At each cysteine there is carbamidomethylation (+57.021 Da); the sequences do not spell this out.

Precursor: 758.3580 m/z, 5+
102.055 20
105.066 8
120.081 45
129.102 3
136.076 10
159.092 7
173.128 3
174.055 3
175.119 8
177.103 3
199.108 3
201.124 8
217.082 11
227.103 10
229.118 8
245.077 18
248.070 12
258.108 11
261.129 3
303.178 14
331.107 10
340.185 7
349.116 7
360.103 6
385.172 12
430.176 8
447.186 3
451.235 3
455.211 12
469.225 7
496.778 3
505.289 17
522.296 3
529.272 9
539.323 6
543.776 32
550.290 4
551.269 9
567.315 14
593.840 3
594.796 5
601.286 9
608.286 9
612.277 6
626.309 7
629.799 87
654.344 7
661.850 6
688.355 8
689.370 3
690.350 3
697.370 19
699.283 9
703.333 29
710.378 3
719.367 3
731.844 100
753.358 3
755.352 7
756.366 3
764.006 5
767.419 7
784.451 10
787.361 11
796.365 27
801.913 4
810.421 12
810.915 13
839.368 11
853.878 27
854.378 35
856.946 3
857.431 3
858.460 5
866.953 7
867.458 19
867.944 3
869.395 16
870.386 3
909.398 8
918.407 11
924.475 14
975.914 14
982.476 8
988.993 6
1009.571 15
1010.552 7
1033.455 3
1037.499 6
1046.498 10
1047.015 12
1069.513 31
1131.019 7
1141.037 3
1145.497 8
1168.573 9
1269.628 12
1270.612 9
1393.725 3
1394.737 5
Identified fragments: 175.119 = y1+ +R; 303.178 = y2+ +Q; 529.272 = y4+ +PE; 543.776 = y8++; 601.286 = y9++ +D; 629.799 = y10++ +G; 703.333 = y11++ +F; 469.225 = y11+++; 731.844 = y12++ +G; 796.365 = y13++ +E; 853.878 = y14++ +D; 918.407 = y15++ +E; 975.914 = y16++ +D; 1145.497 = y19++ +PEL; 764.006 = y19+++; 1069.513 = y8-NH3+; 787.361 = y13-H2O++; 909.398 = y15-H2O++; 173.128 = int LS-CO; 199.108 = int PE-CO; 201.124 = int LS; 217.082 = int SE; 227.103 = int PE; 229.118 = int LD; 245.077 = int DE; 258.108 = int QE; 340.185 = int PEL; 360.103 = int DED; 385.172 = int PSEA; 455.211 = int PELD; 699.283 = int PELDED; 102.055 = imm(E); 120.081 = imm(F); 159.092 = imm(W); 854.378 = y14++ iso1
Rank 1: [+43.0058]-KQEMLLSLKPSEAPELDEDEGFGDWSQRPEQR
Probability correct: 0.80
Could also be: K[+43.0058]QEMLLSLKPSEAPELDEDEGFGDWSQRPEQR, probability 0.05; anything else, probability 0.15
Same sequence; the site is what is uncertain.
Measured neutral mass: 3786.754 Da

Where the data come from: Species of origin: Homo sapiens. Conditions of this sample: extract: diGly (K-epsilon-GG) ubiquitin remnant enrichment; method: triplex SILAC (light/medium/heavy), basic reversed-phase fractionation, Q Exactive; silac mix: light DMSO, medium lenalidomide 1 uM, heavy lenalidomide 10 uM; fraction: 7. Peptide fragmentation: HCD.